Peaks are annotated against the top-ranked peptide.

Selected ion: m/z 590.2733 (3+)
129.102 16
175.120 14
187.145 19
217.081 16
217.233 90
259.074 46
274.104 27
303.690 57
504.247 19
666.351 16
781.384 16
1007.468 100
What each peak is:
y1: 175.120
y5: 666.351
y6: 781.384
y8: 1007.468
y8(2+): 504.247
b2-18: 259.074
internal-SE: 217.081
internal-SEG: 274.104
Interpretation: EM(ox)VSEGLPEDEAYKR, 90%
Elemental formula: C74H117N19O29S; Calculated monoisotopic mass: 1767.7985 Da; Intensity explained: 58%; Backbone bonds with an ion: 4 of 14; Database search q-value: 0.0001; Precursor neutral mass: 1767.798 Da

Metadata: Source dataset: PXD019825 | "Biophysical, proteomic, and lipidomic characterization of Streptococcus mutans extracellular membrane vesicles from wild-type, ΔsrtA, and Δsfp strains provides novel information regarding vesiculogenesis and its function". Species: Streptococcus mutans serotype C. Bligh and Dyer protein extraction, trypsin/Lys-C digestion, nanoLC on C18 with a 260 min gradient, Q Exactive HF Orbitrap, label-free, data-dependent acquisition. Recorded for this sample: material: cytoplasmic membrane; medium: Terleckyj defined medium; genotype: wild type. Digested with trypsin. Spectra were acquired on Q Exactive HF.